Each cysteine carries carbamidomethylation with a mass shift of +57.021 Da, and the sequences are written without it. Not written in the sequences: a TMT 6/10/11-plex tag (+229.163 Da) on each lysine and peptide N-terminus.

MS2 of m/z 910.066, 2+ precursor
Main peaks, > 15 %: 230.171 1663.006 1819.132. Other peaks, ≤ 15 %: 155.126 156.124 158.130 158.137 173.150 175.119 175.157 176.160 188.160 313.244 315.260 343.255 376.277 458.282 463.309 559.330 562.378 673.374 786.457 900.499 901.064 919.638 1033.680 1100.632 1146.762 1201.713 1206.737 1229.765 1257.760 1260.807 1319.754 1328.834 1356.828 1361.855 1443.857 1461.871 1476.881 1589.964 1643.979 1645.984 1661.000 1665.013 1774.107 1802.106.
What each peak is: y(1) 376.277, y(2) 463.309, y(3) 562.378, y(4) 919.638, y(5) 1033.680, y(6) 1146.762, y(7) 1260.807, y(8) 1361.855, y(9) 1476.881, b(1) 343.255, b(2) 458.282, b(3) 559.330, b(4) 673.374, b(5) 786.457, b(6) 900.499, b(7) 1257.760, b(8) 1356.828, b(9) 1443.857, a(1) 315.260, a(7) 1229.765, a(8) 1328.834, prec-H2O^2 901.064, prec 1819.132, intact tag 230.171
Top hit: IDTNLNKVSK (99%)
Modifications: only the fixed ones
Molecular formula: C72[13C]12H146N17[15N]3O23
Matched intensity: 72%
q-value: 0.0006
Neutral mass: 1818.117 Da

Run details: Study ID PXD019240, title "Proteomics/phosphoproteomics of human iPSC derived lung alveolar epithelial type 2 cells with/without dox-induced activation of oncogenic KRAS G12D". The sample was prepared from Homo sapiens. Recorded for this sample: strain: iPSC line with NKX2-1 GFP and SFTPC tdTomato reporters; material: iPSC-derived alveolar epithelial type 2 cells; genotype: doxycycline-inducible KRAS G12D in AAVS1; extract: whole proteome; tmt mix: doxycycline vs vehicle. Digestion of the proteins employed trypsin. The spectra were recorded on Q Exactive HF-X. Processing: isotope clusters collapsed and converted to charge 1; other peaks left as measured.